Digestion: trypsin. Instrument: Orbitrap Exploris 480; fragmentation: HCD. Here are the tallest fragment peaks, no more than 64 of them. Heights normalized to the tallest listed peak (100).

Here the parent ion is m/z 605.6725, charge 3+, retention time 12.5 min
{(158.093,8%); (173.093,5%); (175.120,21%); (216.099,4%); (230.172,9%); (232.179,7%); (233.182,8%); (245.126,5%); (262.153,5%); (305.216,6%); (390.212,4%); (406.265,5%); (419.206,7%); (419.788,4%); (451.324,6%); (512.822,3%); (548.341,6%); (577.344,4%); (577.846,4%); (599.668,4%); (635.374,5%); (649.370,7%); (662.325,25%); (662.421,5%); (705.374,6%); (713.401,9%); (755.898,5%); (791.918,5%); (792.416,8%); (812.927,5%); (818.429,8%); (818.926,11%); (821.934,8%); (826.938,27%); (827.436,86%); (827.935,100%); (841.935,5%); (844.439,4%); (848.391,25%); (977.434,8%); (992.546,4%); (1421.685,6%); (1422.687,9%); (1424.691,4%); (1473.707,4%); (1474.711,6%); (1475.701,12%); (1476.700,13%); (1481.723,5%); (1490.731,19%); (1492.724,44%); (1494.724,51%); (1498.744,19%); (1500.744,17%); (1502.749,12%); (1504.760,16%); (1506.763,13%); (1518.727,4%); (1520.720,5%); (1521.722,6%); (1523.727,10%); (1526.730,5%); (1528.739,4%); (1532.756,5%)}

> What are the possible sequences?
[TMTpro]-TK[TMTpro]EGEGSQQSR [confident, 99%]

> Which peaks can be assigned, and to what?
158.093 -> y1-NH3; 175.120 -> y1; 245.126 -> y2-NH3; 262.153 -> y2; 305.216 -> cleaved tag; 390.212 -> y3; 406.265 -> b1; 419.788 -> b2(2+); 512.822 -> b4(2+); 577.344 -> b5(2+); 577.846 -> b5(2+)+i; 599.668 -> parent-H2O(3+); 649.370 -> b7(2+); 662.325 -> y6; 705.374 -> y10(2+); 713.401 -> b8(2+); 848.391 -> y8; 977.434 -> y9